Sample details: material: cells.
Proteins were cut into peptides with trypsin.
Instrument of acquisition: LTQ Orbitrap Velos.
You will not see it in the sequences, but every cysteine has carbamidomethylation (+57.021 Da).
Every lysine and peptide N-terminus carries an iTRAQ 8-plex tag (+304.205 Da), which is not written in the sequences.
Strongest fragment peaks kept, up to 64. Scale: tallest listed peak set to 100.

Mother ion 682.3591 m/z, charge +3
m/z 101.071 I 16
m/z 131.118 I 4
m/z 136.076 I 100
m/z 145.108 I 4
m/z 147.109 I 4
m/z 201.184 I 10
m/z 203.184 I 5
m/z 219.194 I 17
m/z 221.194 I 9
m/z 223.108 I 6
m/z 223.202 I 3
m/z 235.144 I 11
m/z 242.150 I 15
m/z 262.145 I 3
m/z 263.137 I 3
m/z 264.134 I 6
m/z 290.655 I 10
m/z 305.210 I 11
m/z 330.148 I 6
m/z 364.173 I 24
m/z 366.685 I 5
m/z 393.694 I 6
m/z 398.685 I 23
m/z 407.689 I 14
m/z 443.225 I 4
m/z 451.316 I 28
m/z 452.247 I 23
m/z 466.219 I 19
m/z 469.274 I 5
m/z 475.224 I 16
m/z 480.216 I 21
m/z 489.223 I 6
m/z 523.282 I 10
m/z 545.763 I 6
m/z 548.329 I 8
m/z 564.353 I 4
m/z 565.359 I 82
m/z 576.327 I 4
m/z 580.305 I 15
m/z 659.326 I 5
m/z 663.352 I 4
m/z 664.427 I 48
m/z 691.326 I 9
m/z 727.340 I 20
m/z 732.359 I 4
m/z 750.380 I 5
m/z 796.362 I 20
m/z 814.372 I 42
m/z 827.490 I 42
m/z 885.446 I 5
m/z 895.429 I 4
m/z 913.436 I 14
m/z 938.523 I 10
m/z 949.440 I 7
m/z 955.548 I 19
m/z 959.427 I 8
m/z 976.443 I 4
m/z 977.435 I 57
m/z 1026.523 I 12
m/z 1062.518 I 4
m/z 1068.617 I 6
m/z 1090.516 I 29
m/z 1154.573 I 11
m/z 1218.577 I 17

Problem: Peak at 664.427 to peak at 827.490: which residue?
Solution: Difference 163.063, in line with tyrosine (Y) (residue mass 163.063).

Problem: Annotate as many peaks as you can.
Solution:
451.316	y1 +K
565.359	y2 +N
664.427	y3 +V
827.490	y4 +Y
955.548	y5 +Q
452.247	b1 +M(ox)
523.282	b2 +A
580.305	b3 +G
727.340	b4 +M(ox)
814.372	b5 +S
977.435	b6 +Y
1090.516	b7 +L
1218.577	b8 +Q
548.329	y2-NH3
938.523	y5-NH3
796.362	b5-H2O
913.436	b6-CH4SO
959.427	b6-H2O
1026.523	b7-CH4SO
1154.573	b8-CH4SO
949.440	a6
1062.518	a7
235.144	int. YV-CO
242.150	int. LQ
263.137	int. YV
101.071	Q immonium
136.076	Y immonium
305.210	intact tag

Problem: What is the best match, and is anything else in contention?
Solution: M(ox)AGM(ox)SYLQYVNK (prob. 99%)